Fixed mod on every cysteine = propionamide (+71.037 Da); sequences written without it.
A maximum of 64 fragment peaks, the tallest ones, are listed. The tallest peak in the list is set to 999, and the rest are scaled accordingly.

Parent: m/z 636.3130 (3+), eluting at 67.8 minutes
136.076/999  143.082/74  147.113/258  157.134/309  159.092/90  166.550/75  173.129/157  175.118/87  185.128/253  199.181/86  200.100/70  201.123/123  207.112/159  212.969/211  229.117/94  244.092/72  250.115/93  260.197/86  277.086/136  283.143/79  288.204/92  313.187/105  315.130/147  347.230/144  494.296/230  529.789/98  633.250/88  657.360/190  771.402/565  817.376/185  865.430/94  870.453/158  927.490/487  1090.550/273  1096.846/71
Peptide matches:
- IAQDLEM(+15.99)YGVNYFSIK (confidence 99%)
Modifications: oxidation on M7
Monoisotopic mass: 1905.9183 Da
Precursor mass error: -0.6 ppm
Explained intensity: 75%
Bond coverage: 10 of 15
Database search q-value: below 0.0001
Observed mass: 1905.917 Da
Order taken from the database: I1-A2, D4-M7, G9-V10
Peak annotations: 136.076 is imm(Y), 147.113 is y1, 157.134 is a2, 173.129 is SI-CO internal, 185.128 is b2, 201.123 is SI internal, 229.117 is DL internal, 244.092 is QD internal, 260.197 is y2, 277.086 is EM(+15.99) internal, 313.187 is b3, 315.130 is AQD internal, 347.230 is y3, 494.296 is y4, 657.360 is y5, 771.402 is y6, 817.376 is b7, 927.490 is y8, 1090.550 is y9

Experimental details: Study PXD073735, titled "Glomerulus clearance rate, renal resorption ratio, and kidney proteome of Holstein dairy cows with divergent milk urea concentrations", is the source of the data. Species of origin: Bos taurus. Sample conditions: strain: German Holstein; material: kidney cortex and medulla; medium: total mixed ration, 15% crude protein. The peptides result from digestion with trypsin. For these measurements the instrument was Q Exactive HF.